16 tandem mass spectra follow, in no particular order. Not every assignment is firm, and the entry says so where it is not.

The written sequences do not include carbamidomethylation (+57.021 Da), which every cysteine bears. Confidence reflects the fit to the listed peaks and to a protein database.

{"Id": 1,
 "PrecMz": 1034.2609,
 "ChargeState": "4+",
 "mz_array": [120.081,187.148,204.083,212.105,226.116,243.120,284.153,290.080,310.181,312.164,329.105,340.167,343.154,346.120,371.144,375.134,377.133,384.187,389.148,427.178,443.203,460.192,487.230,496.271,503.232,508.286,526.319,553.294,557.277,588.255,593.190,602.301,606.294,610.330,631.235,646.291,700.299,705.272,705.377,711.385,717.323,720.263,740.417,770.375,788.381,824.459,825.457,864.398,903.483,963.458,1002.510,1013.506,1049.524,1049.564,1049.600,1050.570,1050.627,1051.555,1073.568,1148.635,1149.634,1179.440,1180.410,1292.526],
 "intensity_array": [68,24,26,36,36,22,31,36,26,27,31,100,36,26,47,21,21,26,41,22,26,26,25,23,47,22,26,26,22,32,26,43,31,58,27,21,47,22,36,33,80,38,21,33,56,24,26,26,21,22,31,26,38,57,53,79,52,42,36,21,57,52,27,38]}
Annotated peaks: 310.18 (y2); 496.27 (y4); 553.29 (y5); 610.33 (y6); 711.39 (y7); 824.46 (y8); 1049.56 (y10); 1148.64 (y11); 290.08 (b2); 389.15 (b3); 460.19 (b4); 588.26 (b5); 1179.44 (b10); 1292.53 (b11); 371.14 (b3-H2O); 340.17 (PNQ internal); 346.12 (QGC internal); 375.13 (CVD internal); 503.23 (PNQY internal); 602.30 (PNQYV internal); 717.32 (PNQYVD internal); 120.08 (immonium F)
Rank 1: ECVAQGCCVDLFLFPNQYVDVATLSVVPQLTGGSVYK
Posterior probability: 90%

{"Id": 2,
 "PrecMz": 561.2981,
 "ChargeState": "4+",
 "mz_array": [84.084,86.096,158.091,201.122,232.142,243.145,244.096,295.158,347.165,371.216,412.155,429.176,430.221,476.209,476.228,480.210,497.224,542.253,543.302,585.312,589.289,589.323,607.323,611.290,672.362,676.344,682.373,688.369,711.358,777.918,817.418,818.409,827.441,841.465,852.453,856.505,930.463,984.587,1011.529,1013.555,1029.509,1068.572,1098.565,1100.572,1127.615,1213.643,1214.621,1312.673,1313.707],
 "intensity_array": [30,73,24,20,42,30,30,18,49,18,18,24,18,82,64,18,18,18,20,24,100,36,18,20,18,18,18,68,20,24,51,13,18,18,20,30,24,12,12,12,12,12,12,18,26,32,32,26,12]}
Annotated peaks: 232.14 (y2); 347.17 (y3); 476.21 (y4); 589.29 (y5); 688.37 (y6); 817.42 (y7); 429.18 (b4); 542.25 (b5); 1312.67 (b12); 777.92 (b14²⁺); 827.44 (b15²⁺); 1011.53 (y9-H2O); 611.29 (b6-H2O); 158.09 (a2); 201.12 (LS internal); 244.10 (NE internal); 86.10 (immonium L/I)
Rank 1: NANELSVLKDEVLEVLEDGR
Posterior probability: 90%

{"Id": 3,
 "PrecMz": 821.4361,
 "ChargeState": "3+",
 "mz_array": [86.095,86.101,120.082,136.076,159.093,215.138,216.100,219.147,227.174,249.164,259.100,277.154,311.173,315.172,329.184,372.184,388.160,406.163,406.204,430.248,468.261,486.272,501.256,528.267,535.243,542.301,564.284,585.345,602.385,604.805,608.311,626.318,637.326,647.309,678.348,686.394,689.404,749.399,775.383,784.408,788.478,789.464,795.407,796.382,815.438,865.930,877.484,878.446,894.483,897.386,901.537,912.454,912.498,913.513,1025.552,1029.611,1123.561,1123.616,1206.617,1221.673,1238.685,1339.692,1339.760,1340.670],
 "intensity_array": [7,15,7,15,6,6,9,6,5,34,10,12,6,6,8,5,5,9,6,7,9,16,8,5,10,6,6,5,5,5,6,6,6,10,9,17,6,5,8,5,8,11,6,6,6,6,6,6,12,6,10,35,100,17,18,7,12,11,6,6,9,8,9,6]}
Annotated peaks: 486.27 (y4); 585.35 (y5); 686.39 (y6); 815.44 (y7); 912.50 (y8); 1025.55 (y9); 1238.69 (y11); 1339.76 (y12); 277.15 (b2); 406.20 (b3); 535.24 (b4); 795.41 (b6); 1123.56 (b9); 468.26 (y4-H2O); 894.48 (y8-H2O); 1221.67 (y11-NH3); 878.45 (b7-H2O); 1206.62 (b10-H2O); 249.16 (a2); 311.17 (ITN-H2O internal); 315.17 (TNV internal); 329.18 (ITN internal); 406.16 (EEF internal); 564.28 (PETVH internal); 86.10 (immonium L/I); 120.08 (immonium F); 136.08 (immonium Y)
Rank 1: YLEEFITNITNVLPETVHTTK
Posterior probability: 99%

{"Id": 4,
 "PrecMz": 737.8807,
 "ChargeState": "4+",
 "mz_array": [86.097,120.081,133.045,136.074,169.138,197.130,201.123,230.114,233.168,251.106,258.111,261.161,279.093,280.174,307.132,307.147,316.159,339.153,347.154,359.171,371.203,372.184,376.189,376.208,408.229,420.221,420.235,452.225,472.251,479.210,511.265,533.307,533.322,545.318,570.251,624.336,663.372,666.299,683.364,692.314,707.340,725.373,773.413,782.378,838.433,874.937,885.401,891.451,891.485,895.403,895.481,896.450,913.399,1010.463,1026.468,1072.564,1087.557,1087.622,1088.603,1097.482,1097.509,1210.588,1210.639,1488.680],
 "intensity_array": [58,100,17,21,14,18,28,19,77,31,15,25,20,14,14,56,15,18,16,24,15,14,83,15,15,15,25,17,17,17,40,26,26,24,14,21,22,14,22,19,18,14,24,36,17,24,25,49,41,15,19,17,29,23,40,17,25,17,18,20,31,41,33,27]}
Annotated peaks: 307.15 (y2); 420.22 (y3); 533.31 (y4); 891.45 (y7); 261.16 (b2); 376.19 (b3); 874.94 (b15²⁺); 233.17 (a2); 452.23 (SNHI internal); 86.10 (immonium L/I); 120.08 (immonium F); 133.05 (immonium C(cam)); 136.07 (immonium Y)
Rank 1: FLDYLSDLCVSNHIAIPVTQELICK
Posterior probability: 90%

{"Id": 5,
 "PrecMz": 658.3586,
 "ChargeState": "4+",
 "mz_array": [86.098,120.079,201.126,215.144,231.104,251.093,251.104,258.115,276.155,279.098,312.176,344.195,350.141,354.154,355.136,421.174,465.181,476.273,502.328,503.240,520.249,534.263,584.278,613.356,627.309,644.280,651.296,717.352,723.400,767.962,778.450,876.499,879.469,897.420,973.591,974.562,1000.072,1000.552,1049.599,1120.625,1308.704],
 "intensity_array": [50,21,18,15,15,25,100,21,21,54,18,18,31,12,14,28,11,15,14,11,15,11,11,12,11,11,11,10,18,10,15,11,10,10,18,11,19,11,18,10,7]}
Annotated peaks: 276.16 (y2); 502.33 (y4); 973.59 (y8); 279.10 (b2); 350.14 (b3); 421.17 (b4); 534.26 (b5); 613.36 (y5-NH3); 251.10 (a2); 86.10 (immonium L/I); 120.08 (immonium F)
Rank 1: DYAAIVEQNLQHFKPVFQLLEK
Posterior probability: 90%

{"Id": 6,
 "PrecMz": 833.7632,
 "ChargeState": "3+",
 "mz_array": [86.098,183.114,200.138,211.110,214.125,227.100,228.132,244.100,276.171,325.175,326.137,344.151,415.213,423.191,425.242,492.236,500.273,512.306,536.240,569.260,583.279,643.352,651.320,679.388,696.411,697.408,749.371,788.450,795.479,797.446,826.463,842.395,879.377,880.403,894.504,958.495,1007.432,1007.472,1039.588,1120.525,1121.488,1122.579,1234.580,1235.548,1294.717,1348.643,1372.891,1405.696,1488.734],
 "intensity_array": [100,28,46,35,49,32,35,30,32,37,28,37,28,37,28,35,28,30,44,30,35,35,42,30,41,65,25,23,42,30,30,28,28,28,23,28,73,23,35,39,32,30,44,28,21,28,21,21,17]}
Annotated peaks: 536.24 (y4); 1007.43 (y8); 1120.53 (y9); 1234.58 (y10); 696.41 (b7); 795.48 (b8); 679.39 (b7-NH3); 86.10 (immonium L/I)
Rank 1: VNINAALVEDIINLEEVNEEMK
Posterior probability: 90%

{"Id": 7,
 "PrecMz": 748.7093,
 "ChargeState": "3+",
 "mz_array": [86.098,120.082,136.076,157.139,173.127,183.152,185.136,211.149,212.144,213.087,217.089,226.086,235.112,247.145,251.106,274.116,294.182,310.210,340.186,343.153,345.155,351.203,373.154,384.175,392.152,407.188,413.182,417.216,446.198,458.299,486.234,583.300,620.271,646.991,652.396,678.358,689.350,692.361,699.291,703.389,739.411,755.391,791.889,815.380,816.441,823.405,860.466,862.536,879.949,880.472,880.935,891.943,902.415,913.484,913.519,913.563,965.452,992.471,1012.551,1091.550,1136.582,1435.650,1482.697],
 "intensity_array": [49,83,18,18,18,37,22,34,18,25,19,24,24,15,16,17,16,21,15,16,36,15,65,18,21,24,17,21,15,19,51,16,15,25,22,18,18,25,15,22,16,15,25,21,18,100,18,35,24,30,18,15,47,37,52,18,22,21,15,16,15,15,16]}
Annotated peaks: 703.39 (y6); 913.52 (y8); 692.36 (y12²⁺); 823.41 (y14²⁺); 879.95 (y15²⁺); 226.09 (b2); 373.15 (b3); 486.23 (b4); 992.47 (b8); 345.16 (a3); 86.10 (immonium L/I); 120.08 (immonium F)
Rank 1: [Gln->pyro-Glu]-QNFLLFDMTTHPLTNNNIK
Posterior probability: 90%

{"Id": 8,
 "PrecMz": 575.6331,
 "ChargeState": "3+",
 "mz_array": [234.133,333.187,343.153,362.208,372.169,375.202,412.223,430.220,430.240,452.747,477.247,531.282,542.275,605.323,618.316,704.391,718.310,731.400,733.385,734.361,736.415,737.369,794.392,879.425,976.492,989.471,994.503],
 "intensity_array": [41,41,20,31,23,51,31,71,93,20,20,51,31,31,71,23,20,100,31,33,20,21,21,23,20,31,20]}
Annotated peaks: 430.24 (y4); 531.28 (y5); 618.32 (y6); 731.40 (y7); 989.47 (y9); 375.20 (b3); 736.42 (b6); 994.50 (b8); 412.22 (y4-H2O); 605.32 (b5-H2O); 976.49 (b8-H2O); 362.21 (FLT internal)
Rank 1: NFLTFLEELSTPEGK
Posterior probability: 90%

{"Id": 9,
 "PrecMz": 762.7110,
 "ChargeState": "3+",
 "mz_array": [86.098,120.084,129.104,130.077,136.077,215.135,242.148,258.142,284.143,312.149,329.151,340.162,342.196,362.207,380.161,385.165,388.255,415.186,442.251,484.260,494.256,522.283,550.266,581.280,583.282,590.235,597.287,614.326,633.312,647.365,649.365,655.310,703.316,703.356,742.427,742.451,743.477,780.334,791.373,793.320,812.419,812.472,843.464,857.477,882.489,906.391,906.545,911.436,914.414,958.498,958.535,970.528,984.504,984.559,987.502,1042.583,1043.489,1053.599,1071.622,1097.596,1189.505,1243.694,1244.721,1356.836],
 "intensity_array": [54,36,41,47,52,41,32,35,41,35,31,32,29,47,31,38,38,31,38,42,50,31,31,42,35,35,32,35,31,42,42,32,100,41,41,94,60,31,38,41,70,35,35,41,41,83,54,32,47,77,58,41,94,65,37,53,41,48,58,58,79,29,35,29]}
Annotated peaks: 388.26 (y3); 649.37 (y5); 812.42 (y6); 984.50 (y8); 1097.60 (y9); 906.39 (b8); 1189.51 (b10); 258.14 (y2-NH3); 86.10 (immonium L/I); 136.08 (immonium Y)
Rank 1: LPYNTSDDPWLTAYNFLQK
Posterior probability: 90%

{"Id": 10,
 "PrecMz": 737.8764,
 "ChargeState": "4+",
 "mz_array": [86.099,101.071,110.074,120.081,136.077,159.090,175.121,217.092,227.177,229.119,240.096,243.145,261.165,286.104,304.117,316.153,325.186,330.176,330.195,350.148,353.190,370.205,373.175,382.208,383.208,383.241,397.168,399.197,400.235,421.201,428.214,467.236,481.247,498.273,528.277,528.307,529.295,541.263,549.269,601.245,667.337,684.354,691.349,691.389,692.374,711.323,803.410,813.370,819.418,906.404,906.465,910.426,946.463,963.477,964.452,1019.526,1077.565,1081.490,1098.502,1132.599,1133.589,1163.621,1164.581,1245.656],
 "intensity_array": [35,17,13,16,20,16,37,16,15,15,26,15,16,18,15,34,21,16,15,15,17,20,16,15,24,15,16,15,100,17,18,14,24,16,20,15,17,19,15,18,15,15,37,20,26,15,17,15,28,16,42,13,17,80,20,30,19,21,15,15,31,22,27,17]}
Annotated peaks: 175.12 (y1); 400.24 (y3); 819.42 (y6); 963.48 (y8); 498.27 (b4); 684.35 (b5); 1098.50 (b9); 383.21 (y3-NH3); 353.19 (b3-NH3); 481.25 (b4-NH3); 1081.49 (b9-NH3); 101.07 (a1); 227.18 (LL internal); 86.10 (immonium L/I); 120.08 (immonium F); 136.08 (immonium Y)
Rank 1: QQIQWENNGQVFSLLSLGSQYQPQR
Posterior probability: 90%

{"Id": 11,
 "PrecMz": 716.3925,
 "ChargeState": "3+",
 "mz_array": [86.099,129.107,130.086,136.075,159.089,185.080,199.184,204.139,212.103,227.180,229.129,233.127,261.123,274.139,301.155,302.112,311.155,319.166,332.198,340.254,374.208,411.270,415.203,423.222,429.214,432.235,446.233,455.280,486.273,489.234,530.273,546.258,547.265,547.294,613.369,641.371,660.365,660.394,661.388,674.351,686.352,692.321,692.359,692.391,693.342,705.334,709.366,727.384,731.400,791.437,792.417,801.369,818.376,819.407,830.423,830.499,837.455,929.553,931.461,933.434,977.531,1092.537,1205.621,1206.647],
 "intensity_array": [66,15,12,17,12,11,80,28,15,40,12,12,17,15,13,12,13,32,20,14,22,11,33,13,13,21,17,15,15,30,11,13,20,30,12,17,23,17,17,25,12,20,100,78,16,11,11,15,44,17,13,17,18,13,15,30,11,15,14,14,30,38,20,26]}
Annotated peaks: 204.14 (y2); 332.20 (y4); 446.23 (y5); 547.29 (y6); 660.37 (y7); 731.40 (y8); 929.55 (y10); 227.18 (b2); 818.38 (b7); 931.46 (b8); 130.09 (y1-NH3); 429.21 (y5-NH3); 411.27 (b4-H2O); 199.18 (a2); 274.14 (SSV internal); 86.10 (immonium L/I)
Rank 1: LITTNDCILSSVVALTNGAGK
Posterior probability: 90%

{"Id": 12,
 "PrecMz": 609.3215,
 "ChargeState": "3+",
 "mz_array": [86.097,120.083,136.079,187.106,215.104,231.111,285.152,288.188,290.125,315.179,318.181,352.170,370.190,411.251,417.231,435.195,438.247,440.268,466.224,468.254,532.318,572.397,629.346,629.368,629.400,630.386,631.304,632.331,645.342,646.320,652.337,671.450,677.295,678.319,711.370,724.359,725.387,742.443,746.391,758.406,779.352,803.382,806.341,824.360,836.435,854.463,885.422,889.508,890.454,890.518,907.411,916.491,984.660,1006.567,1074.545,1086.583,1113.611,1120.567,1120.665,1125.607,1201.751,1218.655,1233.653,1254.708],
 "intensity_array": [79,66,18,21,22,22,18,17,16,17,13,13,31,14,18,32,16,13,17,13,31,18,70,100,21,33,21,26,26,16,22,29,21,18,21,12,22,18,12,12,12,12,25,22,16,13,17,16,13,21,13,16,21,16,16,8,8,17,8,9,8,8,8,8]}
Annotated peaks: 532.32 (y5); 629.37 (y6); 315.18 (y6²⁺); 742.44 (y7); 889.51 (y8); 215.10 (b2); 824.36 (b7); 806.34 (b7-H2O); 187.11 (a2); 318.18 (VFA internal); 86.10 (immonium L/I); 120.08 (immonium F)
Rank 1: DVFADEFIFLPGNTLK
Posterior probability: 90%

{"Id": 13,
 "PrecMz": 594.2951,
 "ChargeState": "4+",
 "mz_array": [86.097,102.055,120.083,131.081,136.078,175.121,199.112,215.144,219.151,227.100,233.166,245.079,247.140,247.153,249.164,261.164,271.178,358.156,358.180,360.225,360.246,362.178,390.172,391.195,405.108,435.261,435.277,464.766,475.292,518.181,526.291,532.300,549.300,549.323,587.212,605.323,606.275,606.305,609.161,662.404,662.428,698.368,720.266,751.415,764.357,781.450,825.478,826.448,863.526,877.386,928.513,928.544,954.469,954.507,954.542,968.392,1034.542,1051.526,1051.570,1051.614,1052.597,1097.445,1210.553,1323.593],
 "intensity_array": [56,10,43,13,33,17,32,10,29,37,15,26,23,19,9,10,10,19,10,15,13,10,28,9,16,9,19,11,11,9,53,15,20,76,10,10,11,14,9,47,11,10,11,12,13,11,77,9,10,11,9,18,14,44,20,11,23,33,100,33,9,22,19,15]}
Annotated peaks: 175.12 (y1); 435.28 (y3); 549.32 (y4); 662.40 (y5); 825.48 (y6); 954.51 (y7); 1051.57 (y8); 526.29 (y8²⁺); 247.14 (b2); 360.23 (b3); 606.31 (b5); 968.39 (b8); 1097.45 (b9); 1323.59 (b11); 271.18 (y2-NH3); 532.30 (y4-NH3); 1034.54 (y8-NH3); 219.15 (a2); 233.17 (FI-CO internal); 245.08 (DE internal); 261.16 (FI internal); 390.17 (PEY internal); 86.10 (immonium L/I); 102.06 (immonium E); 120.08 (immonium F); 136.08 (immonium Y)
Rank 1: VFIMDSCDELIPEYLNFIR
Posterior probability: 99%

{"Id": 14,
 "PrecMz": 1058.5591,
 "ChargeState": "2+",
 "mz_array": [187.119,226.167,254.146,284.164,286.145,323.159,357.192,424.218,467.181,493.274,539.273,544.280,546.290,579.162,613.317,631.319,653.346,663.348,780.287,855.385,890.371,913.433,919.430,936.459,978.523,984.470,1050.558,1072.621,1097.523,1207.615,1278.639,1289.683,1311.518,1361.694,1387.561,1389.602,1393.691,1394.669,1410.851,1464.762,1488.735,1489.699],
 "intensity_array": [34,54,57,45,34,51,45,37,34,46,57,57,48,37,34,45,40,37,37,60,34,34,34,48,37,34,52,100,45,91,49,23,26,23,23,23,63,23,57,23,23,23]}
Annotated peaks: 544.28 (y4); 1207.62 (y10); 1278.64 (y11); 1393.69 (y12); 254.15 (b3); 631.32 (y11-NH3²⁺); 1488.74 (y13-H2O); 1489.70 (y13-NH3); 978.52 (b11-H2O); 284.16 (PVS internal)
Rank 1: VGPVSVAIDASLTSFQFYSK
Posterior probability: 90%

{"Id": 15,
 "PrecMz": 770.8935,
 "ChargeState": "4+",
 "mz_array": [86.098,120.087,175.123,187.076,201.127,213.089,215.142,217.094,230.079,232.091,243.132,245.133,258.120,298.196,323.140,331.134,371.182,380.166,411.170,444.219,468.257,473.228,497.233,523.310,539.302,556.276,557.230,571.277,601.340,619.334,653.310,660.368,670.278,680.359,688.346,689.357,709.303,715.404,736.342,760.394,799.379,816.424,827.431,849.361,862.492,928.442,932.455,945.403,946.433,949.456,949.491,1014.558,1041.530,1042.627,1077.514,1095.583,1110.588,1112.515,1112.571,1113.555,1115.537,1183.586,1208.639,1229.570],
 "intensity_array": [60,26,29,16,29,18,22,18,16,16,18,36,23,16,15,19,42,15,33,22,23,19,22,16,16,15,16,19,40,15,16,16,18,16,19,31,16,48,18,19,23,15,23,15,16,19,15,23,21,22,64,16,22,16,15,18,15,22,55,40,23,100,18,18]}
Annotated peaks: 601.34 (y5); 949.49 (y8); 1183.59 (y10); 1115.54 (b10); 932.46 (y8-NH3); 557.23 (b5-H2O); 86.10 (immonium L/I)
Rank 1: TNDPFIQEVALVTLGNNAAYSFNQNAIR
Posterior probability: 60%
Next best: anything else (40%)

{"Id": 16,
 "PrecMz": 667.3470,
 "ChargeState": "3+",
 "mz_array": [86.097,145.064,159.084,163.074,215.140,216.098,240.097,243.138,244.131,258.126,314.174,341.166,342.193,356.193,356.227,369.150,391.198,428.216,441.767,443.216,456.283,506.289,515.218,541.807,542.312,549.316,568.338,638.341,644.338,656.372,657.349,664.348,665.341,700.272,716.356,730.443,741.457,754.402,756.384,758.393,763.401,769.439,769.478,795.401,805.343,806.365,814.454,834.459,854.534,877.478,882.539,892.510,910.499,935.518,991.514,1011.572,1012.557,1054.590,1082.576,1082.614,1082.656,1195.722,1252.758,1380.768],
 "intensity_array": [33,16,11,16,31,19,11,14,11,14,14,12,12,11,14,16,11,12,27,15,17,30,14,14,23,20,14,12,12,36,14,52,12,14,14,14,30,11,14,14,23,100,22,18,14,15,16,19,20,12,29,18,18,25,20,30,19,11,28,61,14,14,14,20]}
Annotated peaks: 163.07 (y2); 805.34 (y8); 769.44 (b7); 882.54 (b8); 441.77 (b8²⁺); 1011.57 (b9); 506.29 (b9²⁺); 1082.61 (b10); 541.81 (b10²⁺); 1380.77 (b13); 145.06 (y2-H2O); 216.10 (y3-H2O); 638.34 (b6-H2O); 854.53 (a8); 314.17 (LEA internal); 428.22 (LGQE internal); 86.10 (immonium L/I)
Rank 1: RTPMGLLLEALGQEQEAGS
Posterior probability: 90%

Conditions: The sample was obtained from Homo sapiens. Deep one-shot shotgun proteome profiling of an adult human dermal fibroblast cell line using a two-meter monolithic silica C18 capillary column without prefractionation. Triplicate measurements were merged to build a customised protein database for a project on iPS cells. Protein digestion was performed with trypsin. The instrument used was TripleTOF 5600.